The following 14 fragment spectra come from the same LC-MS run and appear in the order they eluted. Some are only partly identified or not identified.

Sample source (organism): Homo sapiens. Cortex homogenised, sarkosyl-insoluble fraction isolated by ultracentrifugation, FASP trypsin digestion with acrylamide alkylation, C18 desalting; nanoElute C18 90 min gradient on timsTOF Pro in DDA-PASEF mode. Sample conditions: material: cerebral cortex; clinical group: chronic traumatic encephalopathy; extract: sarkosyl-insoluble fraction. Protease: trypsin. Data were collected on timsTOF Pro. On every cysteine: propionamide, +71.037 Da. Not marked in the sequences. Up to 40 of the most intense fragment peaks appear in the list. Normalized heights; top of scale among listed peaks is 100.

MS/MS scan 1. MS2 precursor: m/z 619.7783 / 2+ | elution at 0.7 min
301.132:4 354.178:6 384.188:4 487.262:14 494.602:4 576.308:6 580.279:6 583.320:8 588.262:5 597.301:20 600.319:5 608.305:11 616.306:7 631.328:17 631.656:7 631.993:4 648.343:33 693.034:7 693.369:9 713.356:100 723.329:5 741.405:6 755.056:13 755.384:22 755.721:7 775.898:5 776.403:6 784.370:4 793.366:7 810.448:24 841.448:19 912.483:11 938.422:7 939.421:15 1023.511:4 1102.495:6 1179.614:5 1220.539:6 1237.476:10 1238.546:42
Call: HYSQDCSSIK
Reliability: 0.90
Lower-ranked matches: -
Backbone bonds with an ion: 3 of 9 | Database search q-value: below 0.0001 | Precursor neutral mass: 1237.542 Da | Order taken from the database: H1-Y2, S3-Q4, C6-K10
Ions assigned:
301.132 4 b2
354.178 6 none
384.188 4 none
487.262 14 none
494.602 4 none
576.308 6 none
580.279 6 none
583.320 8 none
588.262 5 none
597.301 20 none
600.319 5 none
608.305 11 y5
616.306 7 none
631.328 17 none
631.656 7 none
631.993 4 none
648.343 33 none
693.034 7 none
693.369 9 none
713.356 100 none
723.329 5 y6
741.405 6 none
755.056 13 none
755.384 22 none
755.721 7 none
775.898 5 none
776.403 6 none
784.370 4 none
793.366 7 none
810.448 24 none
841.448 19 none
912.483 11 none
938.422 7 y8
939.421 15 none
1023.511 4 none
1102.495 6 none
1179.614 5 none
1220.539 6 none
1237.476 10 none
1238.546 42 parent

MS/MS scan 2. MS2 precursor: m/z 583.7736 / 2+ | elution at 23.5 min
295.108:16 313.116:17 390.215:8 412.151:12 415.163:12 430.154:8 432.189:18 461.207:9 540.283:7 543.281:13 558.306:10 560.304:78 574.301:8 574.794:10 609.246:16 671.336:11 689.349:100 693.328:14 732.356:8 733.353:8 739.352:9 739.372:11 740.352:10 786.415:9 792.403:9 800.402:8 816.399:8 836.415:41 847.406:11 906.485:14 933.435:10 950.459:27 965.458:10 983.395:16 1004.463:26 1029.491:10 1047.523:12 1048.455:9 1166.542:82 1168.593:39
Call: ESNFEGQDIK
Reliability: 0.90
Lower-ranked matches: -
Backbone bonds with an ion: 4 of 9 | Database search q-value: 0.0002 | Precursor neutral mass: 1165.533 Da | Order taken from the database: E1-S2, G6-K10
Ions assigned:
295.108 16 none
313.116 17 b3-H2O
390.215 8 none
412.151 12 none
415.163 12 none
430.154 8 int(EGQD)
432.189 18 none
461.207 9 none
540.283 7 none
543.281 13 y5-NH3
558.306 10 none
560.304 78 y5
574.301 8 none
574.794 10 none
609.246 16 none
671.336 11 y6-H2O
689.349 100 y6
693.328 14 none
732.356 8 none
733.353 8 none
739.352 9 none
739.372 11 none
740.352 10 none
786.415 9 none
792.403 9 none
800.402 8 none
816.399 8 none
836.415 41 y7
847.406 11 none
906.485 14 none
933.435 10 y8-NH3
950.459 27 y8
965.458 10 none
983.395 16 none
1004.463 26 none
1029.491 10 none
1047.523 12 none
1048.455 9 none
1166.542 82 none
1168.593 39 none

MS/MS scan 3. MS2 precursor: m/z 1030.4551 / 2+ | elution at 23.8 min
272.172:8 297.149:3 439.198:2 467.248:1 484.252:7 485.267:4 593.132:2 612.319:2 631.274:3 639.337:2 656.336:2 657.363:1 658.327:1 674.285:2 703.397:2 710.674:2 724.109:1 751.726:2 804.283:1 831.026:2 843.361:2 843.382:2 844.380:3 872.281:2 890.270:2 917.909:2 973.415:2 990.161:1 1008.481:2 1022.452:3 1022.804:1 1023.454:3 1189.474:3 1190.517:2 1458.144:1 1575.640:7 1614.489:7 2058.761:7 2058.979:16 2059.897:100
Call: VQSVAGNSQCGDCGQPDPR
Reliability: 0.90
Lower-ranked matches: -
Backbone bonds with an ion: 7 of 18 | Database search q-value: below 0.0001 | Precursor neutral mass: 2058.896 Da | Order taken from the database: V1-A5, G6-N7, S8-Q9, C10-D12, C13-G14, P16-D17, P18-R19
Ions assigned:
272.172 8 y2
297.149 3 none
439.198 2 none
467.248 1 none
484.252 7 y4
485.267 4 b5
593.132 2 none
612.319 2 y5
631.274 3 none
639.337 2 none
656.336 2 b7
657.363 1 none
658.327 1 none
674.285 2 none
703.397 2 none
710.674 2 none
724.109 1 none
751.726 2 none
804.283 1 none
831.026 2 none
843.361 2 none
843.382 2 y7
844.380 3 none
872.281 2 none
890.270 2 none
917.909 2 none
973.415 2 none
990.161 1 none
1008.481 2 none
1022.452 3 none
1022.804 1 none
1023.454 3 none
1189.474 3 y10
1190.517 2 none
1458.144 1 none
1575.640 7 y14
1614.489 7 none
2058.761 7 none
2058.979 16 none
2059.897 100 parent

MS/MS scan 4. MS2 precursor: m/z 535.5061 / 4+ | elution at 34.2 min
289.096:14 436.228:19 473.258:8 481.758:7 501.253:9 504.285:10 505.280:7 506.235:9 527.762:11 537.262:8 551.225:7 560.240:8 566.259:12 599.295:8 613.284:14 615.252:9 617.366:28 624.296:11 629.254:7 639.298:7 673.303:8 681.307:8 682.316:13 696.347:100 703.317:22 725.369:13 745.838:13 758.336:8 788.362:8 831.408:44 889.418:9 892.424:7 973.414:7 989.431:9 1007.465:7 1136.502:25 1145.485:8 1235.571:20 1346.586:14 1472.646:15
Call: YKPVCNQVECHPYFNR
Reliability: 0.90
Lower-ranked matches: -
Backbone bonds with an ion: 7 of 15 | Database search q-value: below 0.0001 | Precursor neutral mass: 2137.995 Da | Order taken from the database: Y1-N6, C10-H11, F14-R16
Ions assigned:
289.096 14 none
436.228 19 y3
473.258 8 none
481.758 7 none
501.253 9 none
504.285 10 none
505.280 7 none
506.235 9 none
527.762 11 none
537.262 8 none
551.225 7 none
560.240 8 y8-NH3++
566.259 12 none
599.295 8 y4
613.284 14 none
615.252 9 none
617.366 28 none
624.296 11 none
629.254 7 none
639.298 7 none
673.303 8 y10-H2O++
681.307 8 none
682.316 13 y10++
696.347 100 y5
703.317 22 none
725.369 13 none
745.838 13 none
758.336 8 none
788.362 8 none
831.408 44 none
889.418 9 none
892.424 7 none
973.414 7 none
989.431 9 none
1007.465 7 y7
1136.502 25 y8
1145.485 8 none
1235.571 20 y9
1346.586 14 y10-NH3
1472.646 15 none

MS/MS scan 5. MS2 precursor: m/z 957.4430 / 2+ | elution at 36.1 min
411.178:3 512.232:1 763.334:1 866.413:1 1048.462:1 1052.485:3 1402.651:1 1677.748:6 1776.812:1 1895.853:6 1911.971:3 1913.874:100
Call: HVCTHNVADCAFLEGR
Reliability: 0.90
Lower-ranked matches: -
Backbone bonds with an ion: 7 of 15 | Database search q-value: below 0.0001 | Precursor neutral mass: 1912.871 Da | Order taken from the database: H5-N6, A8-D9, C10-R16
Ions assigned:
411.178 3 b3
512.232 1 b4
763.334 1 b6
866.413 1 y7
1048.462 1 b9
1052.485 3 y9
1402.651 1 y12
1677.748 6 y14
1776.812 1 y15
1895.853 6 none
1911.971 3 none
1913.874 100 parent

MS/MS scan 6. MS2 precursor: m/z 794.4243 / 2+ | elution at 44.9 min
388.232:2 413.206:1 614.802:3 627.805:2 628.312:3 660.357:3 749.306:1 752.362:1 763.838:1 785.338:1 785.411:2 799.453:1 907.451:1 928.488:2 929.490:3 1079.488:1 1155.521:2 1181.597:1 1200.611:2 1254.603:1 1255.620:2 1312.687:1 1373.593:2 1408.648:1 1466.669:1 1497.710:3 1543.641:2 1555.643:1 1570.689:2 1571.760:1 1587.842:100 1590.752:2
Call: RITSPLMEPSSIEK
Reliability: 0.60
Lower-ranked matches: -
Precursor neutral mass: 1586.834 Da
Ions assigned:
388.232 2 none
413.206 1 none
614.802 3 none
627.805 2 none
628.312 3 none
660.357 3 y6
749.306 1 none
752.362 1 none
763.838 1 none
785.338 1 none
785.411 2 parent-H2O++
799.453 1 b7
907.451 1 none
928.488 2 b8
929.490 3 none
1079.488 1 none
1155.521 2 none
1181.597 1 b11-H2O
1200.611 2 none
1254.603 1 none
1255.620 2 none
1312.687 1 b12
1373.593 2 none
1408.648 1 none
1466.669 1 none
1497.710 3 none
1543.641 2 none
1555.643 1 none
1570.689 2 none
1571.760 1 none
1587.842 100 parent
1590.752 2 none

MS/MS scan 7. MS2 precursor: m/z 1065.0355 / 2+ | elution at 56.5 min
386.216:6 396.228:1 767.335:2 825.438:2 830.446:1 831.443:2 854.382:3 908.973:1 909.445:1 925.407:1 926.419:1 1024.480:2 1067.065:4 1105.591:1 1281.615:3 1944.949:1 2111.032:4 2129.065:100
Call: LAQTYGTLSGLVASHEDPNR
Reliability: 0.90
Lower-ranked matches: -
Backbone bonds with an ion: 7 of 19 | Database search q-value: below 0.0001 | Precursor neutral mass: 2128.056 Da | Order taken from the database: L1-A2, Q3-L8, S9-L11, H15-D17, P18-R20
Ions assigned:
386.216 6 y3
396.228 1 b4-H2O
767.335 2 y6
825.438 2 none
830.446 1 b8-H2O
831.443 2 none
854.382 3 y7
908.973 1 none
909.445 1 none
925.407 1 y8
926.419 1 none
1024.480 2 y9
1067.065 4 none
1105.591 1 b11
1281.615 3 y12
1944.949 1 y18
2111.032 4 none
2129.065 100 parent

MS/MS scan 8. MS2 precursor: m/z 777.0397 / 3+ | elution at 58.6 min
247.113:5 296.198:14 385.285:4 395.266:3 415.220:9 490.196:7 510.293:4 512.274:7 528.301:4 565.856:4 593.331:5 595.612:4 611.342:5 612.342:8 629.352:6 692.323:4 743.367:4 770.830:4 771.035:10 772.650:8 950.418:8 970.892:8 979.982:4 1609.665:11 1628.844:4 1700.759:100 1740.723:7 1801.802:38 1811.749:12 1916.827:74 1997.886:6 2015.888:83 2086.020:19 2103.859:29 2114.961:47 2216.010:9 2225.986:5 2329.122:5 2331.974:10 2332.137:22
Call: LTVVDTPGYGDAINCRDCFK
Reliability: 0.90
Lower-ranked matches: -
Backbone bonds with an ion: 6 of 19 | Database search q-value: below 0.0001 | Precursor neutral mass: 2328.097 Da | Order taken from the database: P7-K20
Ions assigned:
247.113 5 none
296.198 14 b3-H2O
385.285 4 none
395.266 3 b4-H2O
415.220 9 int(TVVD)
490.196 7 int(PGYGD)
510.293 4 b5-H2O
512.274 7 none
528.301 4 b5
565.856 4 none
593.331 5 none
595.612 4 none
611.342 5 b6-H2O
612.342 8 none
629.352 6 b6
692.323 4 none
743.367 4 none
770.830 4 none
771.035 10 parent-H2O+++
772.650 8 none
950.418 8 none
970.892 8 none
979.982 4 none
1609.665 11 none
1628.844 4 none
1700.759 100 y14
1740.723 7 none
1801.802 38 y15
1811.749 12 none
1916.827 74 y16
1997.886 6 y17-H2O
2015.888 83 y17
2086.020 19 none
2103.859 29 none
2114.961 47 y18
2216.010 9 y19
2225.986 5 none
2329.122 5 none
2331.974 10 none
2332.137 22 none

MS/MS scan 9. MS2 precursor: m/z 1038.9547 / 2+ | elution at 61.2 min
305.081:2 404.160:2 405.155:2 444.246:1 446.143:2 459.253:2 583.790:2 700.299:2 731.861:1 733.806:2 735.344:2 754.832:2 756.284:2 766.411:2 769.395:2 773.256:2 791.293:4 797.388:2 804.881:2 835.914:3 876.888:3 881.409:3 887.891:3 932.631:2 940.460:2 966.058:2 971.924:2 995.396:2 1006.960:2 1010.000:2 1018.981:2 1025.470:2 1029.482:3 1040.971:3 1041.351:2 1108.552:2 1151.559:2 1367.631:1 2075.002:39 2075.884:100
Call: GASSPDM(ox)EPSYGGGLFDM(ox)VK
Reliability: 0.60
Lower-ranked matches: -
Precursor neutral mass: 2075.895 Da
Ions assigned:
305.081 2 none
404.160 2 none
405.155 2 none
444.246 1 y4-CH4SO
446.143 2 none
459.253 2 none
583.790 2 none
700.299 2 none
731.861 1 none
733.806 2 none
735.344 2 none
754.832 2 none
756.284 2 none
766.411 2 none
769.395 2 none
773.256 2 none
791.293 4 b8
797.388 2 none
804.881 2 none
835.914 3 none
876.888 3 none
881.409 3 none
887.891 3 y16++
932.631 2 none
940.460 2 none
966.058 2 none
971.924 2 none
995.396 2 none
1006.960 2 none
1010.000 2 none
1018.981 2 none
1025.470 2 none
1029.482 3 none
1040.971 3 none
1041.351 2 none
1108.552 2 none
1151.559 2 none
1367.631 1 none
2075.002 39 none
2075.884 100 none

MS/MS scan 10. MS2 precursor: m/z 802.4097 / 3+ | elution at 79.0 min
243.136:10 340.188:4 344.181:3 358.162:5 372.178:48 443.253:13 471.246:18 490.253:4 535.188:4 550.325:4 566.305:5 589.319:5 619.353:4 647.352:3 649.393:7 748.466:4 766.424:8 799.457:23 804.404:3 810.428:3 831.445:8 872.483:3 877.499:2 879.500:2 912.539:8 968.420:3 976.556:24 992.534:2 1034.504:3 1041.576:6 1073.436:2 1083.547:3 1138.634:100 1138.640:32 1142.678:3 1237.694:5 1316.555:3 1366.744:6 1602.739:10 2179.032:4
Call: ILGDCYYCVSGLPISLPNHAK
Reliability: 0.90
Lower-ranked matches: -
Backbone bonds with an ion: 7 of 20 | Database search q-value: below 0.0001 | Precursor neutral mass: 2404.207 Da | Order taken from the database: G3-C8, V9-G11, S15-L16, P17-K21
Ions assigned:
243.136 10 none
340.188 4 none
344.181 3 none
358.162 5 none
372.178 48 none
443.253 13 none
471.246 18 none
490.253 4 none
535.188 4 none
550.325 4 none
566.305 5 y5
589.319 5 none
619.353 4 none
647.352 3 none
649.393 7 none
748.466 4 none
766.424 8 y7
799.457 23 none
804.404 3 none
810.428 3 none
831.445 8 none
872.483 3 none
877.499 2 none
879.500 2 y8
912.539 8 none
968.420 3 none
976.556 24 y9
992.534 2 none
1034.504 3 none
1041.576 6 none
1073.436 2 b8
1083.547 3 none
1138.634 100 none
1138.640 32 none
1142.678 3 none
1237.694 5 none
1316.555 3 b11
1366.744 6 none
1602.739 10 none
2179.032 4 y19

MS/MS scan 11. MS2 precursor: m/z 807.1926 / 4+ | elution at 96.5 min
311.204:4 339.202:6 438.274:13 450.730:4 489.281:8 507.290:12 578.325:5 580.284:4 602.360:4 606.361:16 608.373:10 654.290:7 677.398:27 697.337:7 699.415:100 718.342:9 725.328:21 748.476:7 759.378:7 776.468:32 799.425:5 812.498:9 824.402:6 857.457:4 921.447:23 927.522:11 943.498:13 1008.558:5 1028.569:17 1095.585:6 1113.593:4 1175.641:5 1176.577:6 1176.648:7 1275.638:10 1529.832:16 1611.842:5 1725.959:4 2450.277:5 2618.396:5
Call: VAPAPAAVVPPTGPGM(ox)APVPTGVFTDIPISNIR
Reliability: 0.90
Lower-ranked matches: -
Backbone bonds with an ion: 14 of 32 | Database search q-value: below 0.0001 | Precursor neutral mass: 3224.741 Da | Order taken from the database: V1-A4, P5-A6, P10-A17, P18-V19, P20-V23, S30-R33
Ions assigned:
311.204 4 none
339.202 6 b4
438.274 13 int(PAAVV)
450.730 4 none
489.281 8 y4
507.290 12 b6
578.325 5 b7
580.284 4 none
602.360 4 y5
606.361 16 none
608.373 10 none
654.290 7 none
677.398 27 b8
697.337 7 none
699.415 100 y6
718.342 9 none
725.328 21 none
748.476 7 a9
759.378 7 none
776.468 32 b9
799.425 5 none
812.498 9 y7
824.402 6 none
857.457 4 none
921.447 23 none
927.522 11 y8
943.498 13 none
1008.558 5 none
1028.569 17 y9
1095.585 6 none
1113.593 4 none
1175.641 5 y10
1176.577 6 none
1176.648 7 y10 isotope
1275.638 10 none
1529.832 16 y14
1611.842 5 none
1725.959 4 y16
2450.277 5 y24
2618.396 5 none

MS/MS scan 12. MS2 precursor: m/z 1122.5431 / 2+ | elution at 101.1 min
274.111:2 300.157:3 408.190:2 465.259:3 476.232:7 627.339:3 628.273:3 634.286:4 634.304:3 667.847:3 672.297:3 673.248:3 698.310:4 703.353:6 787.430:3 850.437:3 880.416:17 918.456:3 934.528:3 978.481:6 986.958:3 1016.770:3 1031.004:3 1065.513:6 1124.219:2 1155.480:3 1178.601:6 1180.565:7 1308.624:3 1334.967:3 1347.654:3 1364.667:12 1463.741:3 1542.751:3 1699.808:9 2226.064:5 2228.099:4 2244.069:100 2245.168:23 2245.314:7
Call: FDATQAFVGELSQFNIWDR
Reliability: 0.99
Lower-ranked matches: -
Backbone bonds with an ion: 9 of 18 | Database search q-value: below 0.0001 | Precursor neutral mass: 2243.072 Da | Order taken from the database: F1-A6, G9-E10, N15-I16, W17-R19
Ions assigned:
274.111 2 none
300.157 3 int(GEL)
408.190 2 none
465.259 3 none
476.232 7 y3
627.339 3 none
628.273 3 none
634.286 4 b6
634.304 3 none
667.847 3 none
672.297 3 none
673.248 3 none
698.310 4 none
703.353 6 y5
787.430 3 none
850.437 3 y6
880.416 17 b8
918.456 3 none
934.528 3 none
978.481 6 y7
986.958 3 none
1016.770 3 none
1031.004 3 none
1065.513 6 y8
1124.219 2 none
1155.480 3 none
1178.601 6 y9
1180.565 7 none
1308.624 3 none
1334.967 3 none
1347.654 3 y11-NH3
1364.667 12 y11
1463.741 3 y12
1542.751 3 none
1699.808 9 none
2226.064 5 none
2228.099 4 none
2244.069 100 parent
2245.168 23 none
2245.314 7 none

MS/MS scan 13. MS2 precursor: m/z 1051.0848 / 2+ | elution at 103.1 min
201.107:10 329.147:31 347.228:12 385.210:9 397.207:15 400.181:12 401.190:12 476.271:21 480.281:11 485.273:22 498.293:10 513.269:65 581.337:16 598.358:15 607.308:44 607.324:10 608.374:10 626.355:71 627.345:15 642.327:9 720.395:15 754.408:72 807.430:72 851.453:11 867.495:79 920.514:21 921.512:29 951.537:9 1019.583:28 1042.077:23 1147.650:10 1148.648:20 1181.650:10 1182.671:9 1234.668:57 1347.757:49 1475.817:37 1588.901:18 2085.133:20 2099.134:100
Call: AQEALLQLSQVLSLMETVK
Reliability: 0.99
Lower-ranked matches: -
Backbone bonds with an ion: 15 of 18 | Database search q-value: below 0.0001 | Precursor neutral mass: 2100.155 Da | Order taken from the database: A1-Q2, T17-K19
Ions assigned:
201.107 10 none
329.147 31 b3
347.228 12 y3
385.210 9 none
397.207 15 none
400.181 12 b4
401.190 12 none
476.271 21 y4
480.281 11 none
485.273 22 a5
498.293 10 none
513.269 65 b5
581.337 16 none
598.358 15 a6
607.308 44 y5
607.324 10 none
608.374 10 none
626.355 71 b6
627.345 15 none
642.327 9 none
720.395 15 y6
754.408 72 b7
807.430 72 y7
851.453 11 none
867.495 79 b8
920.514 21 y8
921.512 29 none
951.537 9 y17++
1019.583 28 y9
1042.077 23 parent-H2O++
1147.650 10 y10
1148.648 20 none
1181.650 10 b11
1182.671 9 none
1234.668 57 y11
1347.757 49 y12
1475.817 37 y13
1588.901 18 y14
2085.133 20 none
2099.134 100 none

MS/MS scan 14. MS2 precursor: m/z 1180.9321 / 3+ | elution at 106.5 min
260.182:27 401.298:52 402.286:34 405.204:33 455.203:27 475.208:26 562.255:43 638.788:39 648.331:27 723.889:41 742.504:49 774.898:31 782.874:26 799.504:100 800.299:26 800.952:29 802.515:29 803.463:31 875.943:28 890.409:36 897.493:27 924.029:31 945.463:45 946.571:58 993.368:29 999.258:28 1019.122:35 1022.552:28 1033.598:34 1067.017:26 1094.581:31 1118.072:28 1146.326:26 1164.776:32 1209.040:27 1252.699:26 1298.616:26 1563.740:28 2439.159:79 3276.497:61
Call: SSLPENNFFDDALIDELLQQFASFGEVILIR
Reliability: 0.60
Lower-ranked matches: -
Precursor neutral mass: 3539.774 Da
Ions assigned:
260.182 27 none
401.298 52 none
402.286 34 none
405.204 33 none
455.203 27 none
475.208 26 none
562.255 43 none
638.788 39 none
648.331 27 none
723.889 41 none
742.504 49 none
774.898 31 none
782.874 26 none
799.504 100 y7
800.299 26 none
800.952 29 none
802.515 29 none
803.463 31 none
875.943 28 none
890.409 36 none
897.493 27 none
924.029 31 none
945.463 45 none
946.571 58 y8
993.368 29 none
999.258 28 none
1019.122 35 none
1022.552 28 none
1033.598 34 y9
1067.017 26 none
1094.581 31 none
1118.072 28 none
1146.326 26 none
1164.776 32 none
1209.040 27 none
1252.699 26 none
1298.616 26 none
1563.740 28 b14
2439.159 79 none
3276.497 61 none